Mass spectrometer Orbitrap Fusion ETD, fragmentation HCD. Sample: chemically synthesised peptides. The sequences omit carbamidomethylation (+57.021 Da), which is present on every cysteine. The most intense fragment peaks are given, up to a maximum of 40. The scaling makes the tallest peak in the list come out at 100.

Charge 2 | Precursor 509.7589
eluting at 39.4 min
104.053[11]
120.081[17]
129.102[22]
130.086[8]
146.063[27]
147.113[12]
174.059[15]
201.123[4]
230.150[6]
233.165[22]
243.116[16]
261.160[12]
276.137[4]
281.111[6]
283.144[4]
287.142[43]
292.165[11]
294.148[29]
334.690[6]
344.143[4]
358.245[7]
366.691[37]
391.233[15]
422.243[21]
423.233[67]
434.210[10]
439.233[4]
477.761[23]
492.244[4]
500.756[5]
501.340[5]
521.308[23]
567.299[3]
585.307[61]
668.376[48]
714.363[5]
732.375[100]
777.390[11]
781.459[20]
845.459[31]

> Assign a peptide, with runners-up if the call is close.
1. (ac)-MIFYKM(ox)K | 90%

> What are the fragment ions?
Imm-M (104.053); Imm-F (120.081); y1-H2O (129.102); y1-NH3 (130.086); a1 (146.063); y1 (147.113); b1 (174.059); y2-CH4SO (230.150); IF-CO internal (233.165); IF internal (261.160); y2-H2O (276.137); b2 (287.142); YK internal (292.165); y2 (294.148); y5-CH4SO++ (334.690); y3-CH4SO (358.245); y5++ (366.691); y6-CH4SO++ (391.233); y3 (422.243); y6++ (423.233); b3 (434.210); FYK internal (439.233); parent-CH4SO++ (477.761); parent-H2O++ (500.756); y4-CH4SO (521.308); y4-H2O (567.299); y4 (585.307); y5-CH4SO (668.376); y5 (732.375); y6-CH4SO (781.459); y6 (845.459)